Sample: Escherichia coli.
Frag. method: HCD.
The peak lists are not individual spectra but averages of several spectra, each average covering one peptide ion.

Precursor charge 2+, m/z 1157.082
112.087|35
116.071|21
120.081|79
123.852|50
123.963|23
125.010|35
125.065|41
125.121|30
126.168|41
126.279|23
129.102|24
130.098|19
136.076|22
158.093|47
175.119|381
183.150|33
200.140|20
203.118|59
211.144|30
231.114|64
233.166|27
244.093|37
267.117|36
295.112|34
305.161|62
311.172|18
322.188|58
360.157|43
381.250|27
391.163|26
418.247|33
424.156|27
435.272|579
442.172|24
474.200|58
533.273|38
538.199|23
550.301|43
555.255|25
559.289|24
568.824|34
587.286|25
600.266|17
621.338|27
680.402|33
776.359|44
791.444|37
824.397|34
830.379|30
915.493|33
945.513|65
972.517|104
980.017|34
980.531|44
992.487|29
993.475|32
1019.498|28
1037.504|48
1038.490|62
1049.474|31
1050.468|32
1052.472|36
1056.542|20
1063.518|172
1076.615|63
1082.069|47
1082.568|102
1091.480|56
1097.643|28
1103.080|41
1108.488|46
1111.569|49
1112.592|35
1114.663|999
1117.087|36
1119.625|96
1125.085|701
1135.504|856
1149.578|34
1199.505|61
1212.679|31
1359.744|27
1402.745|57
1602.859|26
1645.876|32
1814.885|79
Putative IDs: {"M[+15.9949]FENITAAPADPILGLADLFR with a sodium ion in place of a proton (+21.982 Da); the site is not settled": "very strong"}
Protein: Aspartate aminotransferase (aspC, P00509) | Organism: Escherichia coli
Peak labels: Imm-R-NH3 = 112.087, Imm-F = 120.081, y1-NH3 = 158.093, y1 = 175.119, b2-CH4SO = 231.114, a2 = 267.117, b2 = 295.112, y2-NH3 = 305.161, int AAPA = 311.172, y2 = 322.188, b3-CH4SO = 360.157, int PILG = 381.250, int FEN = 391.163, y3-NH3 = 418.247, b3 = 424.156, y3 = 435.272, b4-CH4SO = 474.200, y4-NH3 = 533.273, b4 = 538.199, y4 = 550.301, b5-CH4SO = 587.286, y5 = 621.338, y7 = 791.444, y18++ = 945.513, y10-NH3 = 1097.643, y10 = 1114.663, p-CH4SO++ = 1125.085, b11-CH4SO = 1135.504, b11 = 1199.505, y13-NH3 = 1402.745, y16-NH3 = 1645.876, b18-CH4SO = 1814.885